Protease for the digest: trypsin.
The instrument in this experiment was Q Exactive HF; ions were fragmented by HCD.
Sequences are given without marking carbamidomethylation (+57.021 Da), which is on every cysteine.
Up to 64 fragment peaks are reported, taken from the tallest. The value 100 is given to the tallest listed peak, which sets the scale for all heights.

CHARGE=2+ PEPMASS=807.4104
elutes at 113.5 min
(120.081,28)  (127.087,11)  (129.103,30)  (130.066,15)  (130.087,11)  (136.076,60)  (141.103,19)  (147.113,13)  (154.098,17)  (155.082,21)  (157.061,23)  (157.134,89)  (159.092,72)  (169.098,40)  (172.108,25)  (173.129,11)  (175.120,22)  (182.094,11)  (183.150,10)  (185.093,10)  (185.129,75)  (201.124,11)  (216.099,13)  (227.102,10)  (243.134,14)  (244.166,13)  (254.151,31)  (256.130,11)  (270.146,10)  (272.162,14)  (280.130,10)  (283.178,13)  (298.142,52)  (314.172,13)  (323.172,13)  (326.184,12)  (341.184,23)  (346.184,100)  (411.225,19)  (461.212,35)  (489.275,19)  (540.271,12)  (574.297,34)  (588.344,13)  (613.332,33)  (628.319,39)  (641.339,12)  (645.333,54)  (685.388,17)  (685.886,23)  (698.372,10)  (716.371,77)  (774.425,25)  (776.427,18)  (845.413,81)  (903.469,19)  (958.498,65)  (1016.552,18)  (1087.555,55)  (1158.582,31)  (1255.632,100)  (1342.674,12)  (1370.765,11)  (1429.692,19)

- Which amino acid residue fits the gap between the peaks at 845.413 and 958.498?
  That is a gap of 113.085, so it matches leucine or isoleucine (L/I) (residue mass 113.084).

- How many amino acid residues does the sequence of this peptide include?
  Length: 16 residues.

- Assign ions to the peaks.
  141.103 = int PA-CO, 157.134 = a2, 169.098 = int PA, 173.129 = int LS-CO, 175.120 = y1, 185.093 = int SP, 185.129 = b2, 201.124 = int LS, 243.134 = int EL, 244.166 = a3, 254.151 = b3-H2O, 256.130 = int SPA, 272.162 = b3, 280.130 = int PAE-H2O, 298.142 = int PAE, 314.172 = int AEL, 341.184 = b4-H2O, 346.184 = y3, 411.225 = int PAEL, 461.212 = y4, 540.271 = int PAELQ(deam), 574.297 = y5, 628.319 = y12^2, 645.333 = y6, 716.371 = y7, 845.413 = y8, 958.498 = y9, 1158.582 = y11, 1255.632 = y12, 1342.674 = y13, 1429.692 = y14

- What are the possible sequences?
  ALSSPAELQ(deam)AAIDGNR
Estimated confidence: almost certain

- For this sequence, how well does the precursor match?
  Computed m/z 807.4101, giving +0.4 ppm error.

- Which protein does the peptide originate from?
  AT-rich interactive domain-containing protein 3B (ARID3B, Q8IVW6), residues 308 to 323.